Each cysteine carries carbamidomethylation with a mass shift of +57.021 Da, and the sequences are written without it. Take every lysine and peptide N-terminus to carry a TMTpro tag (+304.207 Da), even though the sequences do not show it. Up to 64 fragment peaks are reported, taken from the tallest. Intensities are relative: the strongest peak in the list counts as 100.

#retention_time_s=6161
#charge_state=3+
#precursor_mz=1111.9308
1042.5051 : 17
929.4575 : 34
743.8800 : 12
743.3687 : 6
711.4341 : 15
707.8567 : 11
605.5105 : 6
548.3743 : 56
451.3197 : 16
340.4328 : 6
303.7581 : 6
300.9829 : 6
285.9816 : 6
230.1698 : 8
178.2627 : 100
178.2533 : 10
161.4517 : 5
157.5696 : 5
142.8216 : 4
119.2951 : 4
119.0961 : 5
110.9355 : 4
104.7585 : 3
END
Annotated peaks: 451.32 [y1+ +K], 548.37 [y2+ +P], 711.43 [y3+ +Y], 707.86 [b8++], 743.37 [b9++ +A], 929.46 [b13++], 1042.51 [b15++ +PE]
Candidate peptides:
- YYRSPWEQAIGSDPELLEALYPK [highly likely, 90%]
PTMs: only the fixed ones; Molecular formula: C143[13C]14H235N31[15N]4O44; Monoisotopic mass: 3332.7578 Da; Precursor mass error: +3.8 ppm; Share of listed intensity explained: 45%; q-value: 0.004; Species: Mus musculus; Observed mass: 3332.771 Da; Stretches of unproven order: Y1-Q8, I10-D13, P14-E15, L16-L20

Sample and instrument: Sample origin: Mus musculus. Conditions of this sample: material: heart. Proteins were proteolysed with trypsin. The peptide ions were fragmented by HCD; the mass spectrometer was Orbitrap Fusion Lumos.